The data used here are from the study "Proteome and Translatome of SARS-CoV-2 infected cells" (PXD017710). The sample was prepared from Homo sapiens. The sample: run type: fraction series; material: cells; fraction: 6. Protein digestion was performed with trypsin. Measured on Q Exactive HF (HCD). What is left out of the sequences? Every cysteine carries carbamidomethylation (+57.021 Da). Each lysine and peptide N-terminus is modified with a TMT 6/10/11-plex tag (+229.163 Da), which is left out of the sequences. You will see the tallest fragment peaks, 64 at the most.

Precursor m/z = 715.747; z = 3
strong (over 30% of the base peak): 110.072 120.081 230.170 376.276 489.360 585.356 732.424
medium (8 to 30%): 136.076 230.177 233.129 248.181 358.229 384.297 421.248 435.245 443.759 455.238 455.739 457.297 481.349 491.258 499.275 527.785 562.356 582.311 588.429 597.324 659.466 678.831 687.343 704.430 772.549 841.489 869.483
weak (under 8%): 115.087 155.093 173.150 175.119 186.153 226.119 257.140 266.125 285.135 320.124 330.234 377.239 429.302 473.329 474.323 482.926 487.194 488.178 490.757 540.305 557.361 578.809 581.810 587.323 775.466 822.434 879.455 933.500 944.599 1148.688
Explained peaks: 110.072 (H immonium); 120.081 (F immonium); 230.170 (whole tag); 257.140 (int FH-CO); 266.125 (int HQ); 285.135 (int FH); 320.124 (int FGD); 330.234 (y4²⁺); 358.229 (b1); 376.276 (y1); 429.302 (a2); 435.245 (b5²⁺); 457.297 (b2); 489.360 (y2); 490.757 (b6-NH3²⁺); 499.275 (b6²⁺); 527.785 (b7²⁺); 557.361 (a3); 585.356 (b3); 588.429 (y3); 659.466 (y4); 678.831 (b10-NH3²⁺); 687.343 (b10²⁺); 704.430 (a4); 732.424 (b4); 772.549 (y5); 841.489 (a5); 869.483 (b5); 944.599 (y7); 1148.688 (y9)
Sequences that fit: {"QVQFHQGFGDLAVLK": "very strong"}
Modifications: only the fixed ones | Formula: C94[13C]8H159N23[15N]2O25 | Monoisotopic mass: 2144.2148 Da | Bonds covered: 13 of 14 | Protein match: Unconventional myosin-Ie (MYO1E, Q12965) | Measured neutral mass: 2144.219 Da